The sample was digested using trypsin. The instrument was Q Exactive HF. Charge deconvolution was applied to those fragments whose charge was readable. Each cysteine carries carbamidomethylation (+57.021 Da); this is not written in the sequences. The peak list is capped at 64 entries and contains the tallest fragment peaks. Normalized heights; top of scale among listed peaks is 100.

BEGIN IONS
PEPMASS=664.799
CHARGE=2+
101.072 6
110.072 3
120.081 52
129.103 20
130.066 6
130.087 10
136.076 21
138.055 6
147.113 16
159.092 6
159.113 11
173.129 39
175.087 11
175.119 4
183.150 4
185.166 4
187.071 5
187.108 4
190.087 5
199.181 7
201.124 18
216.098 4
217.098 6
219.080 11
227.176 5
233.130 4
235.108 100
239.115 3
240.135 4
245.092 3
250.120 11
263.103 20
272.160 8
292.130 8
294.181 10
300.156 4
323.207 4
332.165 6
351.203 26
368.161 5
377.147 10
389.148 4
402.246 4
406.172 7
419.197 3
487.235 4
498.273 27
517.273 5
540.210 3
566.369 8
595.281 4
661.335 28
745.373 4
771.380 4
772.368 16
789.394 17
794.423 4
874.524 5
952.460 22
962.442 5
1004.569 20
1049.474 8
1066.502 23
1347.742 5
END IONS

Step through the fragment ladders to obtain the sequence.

Given a precursor m/z of 664.799 and a charge of 2+, the neutral mass equals 1327.583 Da.

Reading from the C-terminal end, the y series starts at water plus a proton (19.018):
y1 147.113: +128.095 = K
y2 294.181: +147.068 = F
y3 351.203: +57.022 = G
y4 498.273: +147.070 = F
y5 661.335: +163.062 = Y
y6 789.394: +128.059 = Q
y7 952.460: +163.066 = Y
y8 1066.502: +114.042 = N
Beyond the last y ion, up to the whole peptide (MH+): 262.09 = possibly D + F, or M + M

From the N-terminus, the b series, with one proton (1.007) as its origin:
b2 263.103: +262.096 = possibly D + F, or M + M
b3 377.147: +114.044 = N
b4 540.210: +163.063 = Y

These singly charged ions give only part of the sequence: [262.096 Da]NYQYFGFK.

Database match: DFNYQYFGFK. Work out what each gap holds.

262.096 Da is DF, whose residues add up to 262.095.
The peptide's calculated mass is 1327.587 Da.

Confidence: secure, 99%
Assigned peaks:
mz,ion
147.113,y1
294.181,y2
351.203,y3
498.273,y4
661.335,y5
789.394,y6
952.460,y7
1066.502,y8
263.103,b2
377.147,b3
540.210,b4
129.103,y1-H2O
130.087,y1-NH3
772.368,y6-NH3
1049.474,y8-NH3
245.092,b2-H2O
235.108,a2
292.130,int. YQ
368.161,int. YFG
406.172,int. NYQ
101.072,immonium Q
120.081,immonium F
136.076,immonium Y